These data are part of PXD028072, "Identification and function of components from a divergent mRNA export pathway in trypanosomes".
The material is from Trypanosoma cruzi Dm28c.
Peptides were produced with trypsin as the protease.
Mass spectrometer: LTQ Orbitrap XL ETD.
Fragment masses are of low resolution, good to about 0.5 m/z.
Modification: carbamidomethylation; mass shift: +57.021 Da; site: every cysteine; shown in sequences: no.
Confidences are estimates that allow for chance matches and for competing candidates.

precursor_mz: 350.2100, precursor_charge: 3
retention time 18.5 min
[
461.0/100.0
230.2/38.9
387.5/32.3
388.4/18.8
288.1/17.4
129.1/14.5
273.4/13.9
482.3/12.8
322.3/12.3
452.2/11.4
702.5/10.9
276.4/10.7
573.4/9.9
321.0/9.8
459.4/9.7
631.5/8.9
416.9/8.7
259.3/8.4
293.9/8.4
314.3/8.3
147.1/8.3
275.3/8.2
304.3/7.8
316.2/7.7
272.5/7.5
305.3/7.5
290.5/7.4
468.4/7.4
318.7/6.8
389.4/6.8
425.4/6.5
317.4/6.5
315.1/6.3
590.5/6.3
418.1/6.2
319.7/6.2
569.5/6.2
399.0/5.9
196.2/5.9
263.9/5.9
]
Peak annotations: 147.1: y1 | 230.2: y4++ | 259.3: b2-NH3 | 275.3: y2 | 276.4: b2 | 288.1: y5++ | 316.2: y6++ | 322.3: b7-H2O++ | 387.5: y8++ | 388.4: y3 | 389.4: y3 isotope | 452.2: b9++ or y9-H2O++ | 459.4: y4 | 461.0: y9++ | 573.4: b6-NH3 | 590.5: b6 | 631.5: y6 | 702.5: y7
ID: KFAAGDAIKK
Probability: 0.99
PTMs: none
Theoretical neutral mass: 1047.6077 Da
Error: +0.5 ppm
Cleavages seen: 9 of 9
Source protein: Uncharacterized protein (TCDM_00495, V5BBT3)
Species: Trypanosoma cruzi